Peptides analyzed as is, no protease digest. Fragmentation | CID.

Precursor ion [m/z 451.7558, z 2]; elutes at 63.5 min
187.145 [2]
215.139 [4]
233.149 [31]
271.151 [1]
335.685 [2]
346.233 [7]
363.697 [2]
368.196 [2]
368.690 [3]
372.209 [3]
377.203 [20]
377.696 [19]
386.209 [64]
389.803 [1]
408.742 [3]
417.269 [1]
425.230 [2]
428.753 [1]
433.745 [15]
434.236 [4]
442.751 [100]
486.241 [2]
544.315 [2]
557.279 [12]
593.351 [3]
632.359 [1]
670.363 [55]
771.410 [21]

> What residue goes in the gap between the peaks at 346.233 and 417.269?
A gap of 71.036 fits alanine (A), residue mass 71.037.

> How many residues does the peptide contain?
Number of residues: 8.

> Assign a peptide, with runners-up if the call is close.
NRNTALTL (confident, 99%)

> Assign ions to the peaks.
215.139 = y2-H2O, 233.149 = y2, 271.151 = b2, 335.685 = b6^2, 346.233 = y3, 377.203 = b7-H2O^2, 377.696 = b7-NH3^2, 386.209 = b7^2, 417.269 = y4, 442.751 = p-H2O^2, 486.241 = b4, 557.279 = b5, 632.359 = y6, 670.363 = b6, 771.410 = b7